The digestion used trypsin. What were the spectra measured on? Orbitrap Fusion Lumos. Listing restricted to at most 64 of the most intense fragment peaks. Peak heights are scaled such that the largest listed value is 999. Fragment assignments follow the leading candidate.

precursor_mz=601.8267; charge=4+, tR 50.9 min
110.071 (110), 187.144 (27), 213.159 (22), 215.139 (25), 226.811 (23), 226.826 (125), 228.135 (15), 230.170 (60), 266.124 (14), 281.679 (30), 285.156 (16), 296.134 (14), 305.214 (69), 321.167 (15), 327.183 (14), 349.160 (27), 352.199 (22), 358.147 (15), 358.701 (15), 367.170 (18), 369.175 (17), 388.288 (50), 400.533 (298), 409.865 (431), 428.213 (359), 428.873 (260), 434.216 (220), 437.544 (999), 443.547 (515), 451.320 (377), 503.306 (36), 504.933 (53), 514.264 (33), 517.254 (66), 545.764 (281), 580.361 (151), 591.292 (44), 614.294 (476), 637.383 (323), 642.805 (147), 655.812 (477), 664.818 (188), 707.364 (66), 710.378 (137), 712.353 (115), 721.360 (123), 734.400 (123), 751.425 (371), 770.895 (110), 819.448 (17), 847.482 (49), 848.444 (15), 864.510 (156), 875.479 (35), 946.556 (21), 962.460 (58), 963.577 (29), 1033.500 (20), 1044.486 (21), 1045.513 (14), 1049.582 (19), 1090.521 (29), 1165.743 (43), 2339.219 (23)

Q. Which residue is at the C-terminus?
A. K (lysine).

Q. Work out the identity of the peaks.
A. y1 +K(+304.21) = 451.320 | y2 +E = 580.361 | y3 +G = 637.383 | y4 +N = 751.425 | y5 +I = 864.510 | y6 +V = 963.577 | b4 = 710.378 | b6 +HN(+0.98) = 962.460 | b7 +A = 1033.500 | b7^2 = 517.254 | b8 +G = 1090.521 | b8^2 = 545.764 | b9^2 +H = 614.294 | b9^3 = 409.865 | b10^2 +T = 664.818 | b10^3 = 443.547 | b11^2 +L = 721.360 | b12^2 +V = 770.895 | b12^3 = 514.264 | y2-H2O^2 = 281.679 | y4-NH3 = 734.400 | y5-NH3 = 847.482 | y6-NH3 = 946.556 | b10-H2O^2 = 655.812 | b11-H2O^2 = 712.353 | internal TL-CO = 187.144 | internal LV = 213.159 | internal TL = 215.139 | internal IN = 228.135 | internal AGH = 266.124 | internal ING = 285.156 | internal GHT = 296.134 | internal HTL = 352.199 | internal AGHT = 367.170 | immonium H = 110.071 | whole tag = 305.214

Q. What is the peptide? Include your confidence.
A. {"(+304.21)-YQGGHN(+0.98)AGHTLVINGEK(+304.21)": 0.98}